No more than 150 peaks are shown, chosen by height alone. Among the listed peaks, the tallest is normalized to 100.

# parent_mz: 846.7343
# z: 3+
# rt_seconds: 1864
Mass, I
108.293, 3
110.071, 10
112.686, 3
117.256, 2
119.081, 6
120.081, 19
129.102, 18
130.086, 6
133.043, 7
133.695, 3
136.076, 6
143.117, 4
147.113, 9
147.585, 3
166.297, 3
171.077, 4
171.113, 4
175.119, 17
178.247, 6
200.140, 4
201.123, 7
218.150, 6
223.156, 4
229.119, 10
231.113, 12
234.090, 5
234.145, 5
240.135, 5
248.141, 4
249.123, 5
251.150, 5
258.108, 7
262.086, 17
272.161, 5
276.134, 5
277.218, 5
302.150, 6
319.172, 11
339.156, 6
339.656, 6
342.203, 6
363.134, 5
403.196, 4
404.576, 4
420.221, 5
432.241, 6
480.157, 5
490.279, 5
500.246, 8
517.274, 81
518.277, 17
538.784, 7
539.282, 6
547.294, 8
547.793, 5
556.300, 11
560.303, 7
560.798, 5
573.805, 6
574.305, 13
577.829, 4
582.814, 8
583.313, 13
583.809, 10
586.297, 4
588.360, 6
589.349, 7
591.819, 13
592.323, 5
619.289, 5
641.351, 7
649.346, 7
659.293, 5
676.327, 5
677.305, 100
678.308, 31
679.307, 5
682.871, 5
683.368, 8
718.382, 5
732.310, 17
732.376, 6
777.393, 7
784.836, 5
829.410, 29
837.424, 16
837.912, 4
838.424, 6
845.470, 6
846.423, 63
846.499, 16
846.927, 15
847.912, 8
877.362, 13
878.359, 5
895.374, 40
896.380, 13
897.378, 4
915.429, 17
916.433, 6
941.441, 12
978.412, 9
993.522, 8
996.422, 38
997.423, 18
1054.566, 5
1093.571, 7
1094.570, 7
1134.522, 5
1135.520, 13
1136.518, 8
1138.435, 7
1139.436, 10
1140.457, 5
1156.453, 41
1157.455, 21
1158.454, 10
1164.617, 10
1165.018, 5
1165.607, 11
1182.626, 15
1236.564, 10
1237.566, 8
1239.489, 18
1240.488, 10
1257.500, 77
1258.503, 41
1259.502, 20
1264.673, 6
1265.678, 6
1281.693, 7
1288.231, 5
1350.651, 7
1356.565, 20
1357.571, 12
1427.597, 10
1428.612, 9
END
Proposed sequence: QKHLVEQFTAVTC(cam)TW(diox)C(cam)PTGSR
Confidence in the match: 0.90
Monoisotopic mass: 2537.1791 Da
Mass error: +0.8 ppm
Share of listed intensity explained: 69%
Cleavages seen: 12 of 20
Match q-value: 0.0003
Precursor neutral mass: 2537.181 Da
Identified fragments: 677.31 = y(6), 517.27 = y(5), 1257.50 = y(10), 1156.45 = y(9), 1258.50 = y(10) isotope, 895.37 = y(7), 996.42 = y(8), 678.31 = y(6) isotope, 1157.46 = y(9) isotope, 1259.50 = y(10) 2nd isotope, 1356.57 = y(11), 120.08 = b(2)-H2O++, 1239.49 = y(10)-H2O, 997.42 = y(8) isotope, 262.09 = internal TC(cam), 518.28 = y(5) isotope, 175.12 = y(1), 1182.63 = b(10), 877.36 = y(7)-H2O, 896.38 = y(7) isotope, 591.82 = b(10)++, 1357.57 = y(11) isotope, 231.11 = internal FT-H2O, 319.17 = y(3), 556.30 = b(9)++, 1165.61 = b(10)-NH3, 1427.60 = y(12), 1240.49 = y(10)-H2O isotope, 229.12 = internal VE, 1158.45 = y(9) 2nd isotope, 110.07 = immonium H, 1139.44 = y(9)-NH3, 1164.62 = b(10)-H2O, 978.41 = y(8)-H2O, 1428.61 = y(12) isotope, 547.29 = b(9)-H2O++, 582.81 = b(10)-H2O++, 683.37 = b(12)-NH3++, 993.52 = b(8)-NH3, 500.25 = y(5)-NH3, 258.11 = internal EQ, 133.04 = immonium C(cam), 1094.57 = b(9)-NH3, 1138.44 = y(9)-H2O, 201.12 = internal VT, 641.35 = b(11)++, 1281.69 = b(11), 589.35 = b(5)-NH3, 1093.57 = b(9)-H2O, 1264.67 = b(11)-NH3, 342.20 = internal LVE, 339.16 = y(6)++, 588.36 = b(5)-H2O, 1265.68 = b(11)-NH3 isotope, 302.15 = y(3)-NH3, 432.24 = b(7)++, 339.66 = y(6)++ isotope, 592.32 = b(10)++ isotope, 240.14 = b(2)-NH3, 878.36 = y(7)-H2O isotope, 679.31 = y(6) 2nd isotope, 363.13 = internal TC(cam)T, 420.22 = y(4), 490.28 = b(4)-NH3, 682.87 = b(12)-H2O++, 718.38 = b(6)-NH3, 272.16 = internal TAV, 276.13 = internal QF, 480.16 = internal C(cam)TW(diox), 249.12 = internal FT, 251.15 = internal HL, 659.29 = y(6)-H2O, 234.09 = internal TC(cam)-CO, 547.79 = b(9)-H2O++ isotope, 171.11 = internal AV, 897.38 = y(7) 2nd isotope, 403.20 = y(4)-NH3, 143.12 = internal AV-CO, 248.14 = internal QF-CO, 223.16 = internal HL-CO

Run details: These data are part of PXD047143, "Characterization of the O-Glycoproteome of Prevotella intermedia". Sample origin: Prevotella intermedia ATCC 25611 = DSM 20706. Sample details: strain: ATCC 25611. The protein sample was treated with trypsin for digestion. Measurements were performed with Orbitrap Fusion Lumos as the instrument.